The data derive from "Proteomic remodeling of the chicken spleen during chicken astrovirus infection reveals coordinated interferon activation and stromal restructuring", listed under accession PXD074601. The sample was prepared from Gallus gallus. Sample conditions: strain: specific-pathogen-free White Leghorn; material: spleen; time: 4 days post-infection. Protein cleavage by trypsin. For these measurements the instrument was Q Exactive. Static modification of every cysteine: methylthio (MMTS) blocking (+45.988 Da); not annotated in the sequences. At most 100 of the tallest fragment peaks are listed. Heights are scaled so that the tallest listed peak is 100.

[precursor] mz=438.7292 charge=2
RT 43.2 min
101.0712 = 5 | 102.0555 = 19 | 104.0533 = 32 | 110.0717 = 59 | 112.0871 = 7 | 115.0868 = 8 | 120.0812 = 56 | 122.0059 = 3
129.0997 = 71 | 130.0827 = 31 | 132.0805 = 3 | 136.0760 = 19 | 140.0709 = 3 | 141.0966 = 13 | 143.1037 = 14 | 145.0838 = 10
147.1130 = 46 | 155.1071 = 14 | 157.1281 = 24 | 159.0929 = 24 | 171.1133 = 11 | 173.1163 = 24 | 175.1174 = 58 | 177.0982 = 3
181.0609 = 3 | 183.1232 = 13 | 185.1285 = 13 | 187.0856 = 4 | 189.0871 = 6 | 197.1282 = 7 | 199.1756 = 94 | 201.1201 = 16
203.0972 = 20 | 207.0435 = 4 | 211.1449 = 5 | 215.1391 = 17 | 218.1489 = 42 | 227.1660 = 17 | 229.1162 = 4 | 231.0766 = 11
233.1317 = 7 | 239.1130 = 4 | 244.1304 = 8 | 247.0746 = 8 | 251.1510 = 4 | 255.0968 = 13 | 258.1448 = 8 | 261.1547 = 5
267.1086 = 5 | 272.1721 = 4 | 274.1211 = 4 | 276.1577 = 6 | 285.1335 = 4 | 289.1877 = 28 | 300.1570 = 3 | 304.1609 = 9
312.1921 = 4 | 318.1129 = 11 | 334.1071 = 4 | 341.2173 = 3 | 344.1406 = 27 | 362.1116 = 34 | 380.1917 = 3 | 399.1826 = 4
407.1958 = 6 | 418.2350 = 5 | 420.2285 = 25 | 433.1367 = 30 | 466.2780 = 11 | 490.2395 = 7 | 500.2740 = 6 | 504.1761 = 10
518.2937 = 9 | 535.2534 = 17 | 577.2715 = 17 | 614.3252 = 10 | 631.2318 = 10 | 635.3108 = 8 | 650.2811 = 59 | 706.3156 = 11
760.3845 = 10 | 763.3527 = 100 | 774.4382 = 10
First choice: ILDDMAAK, 99%
Monoisotopic mass: 875.4423 Da | Precursor error: +1.8 ppm | Matched intensity: 29% | Backbone bonds with an ion: 7 of 7 | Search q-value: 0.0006 | Protein's organism: Gallus gallus | Precursor neutral mass: 875.444 Da
Fragment matches:
104.0533	Imm-M
147.1130	y1
201.1201	y2-17
218.1489	y2
274.1211	int. MAA
289.1877	y3
318.1129	int. DMA
420.2285	y4
433.1367	int. DDMA
535.2534	y5
650.2811	y6
763.3527	y7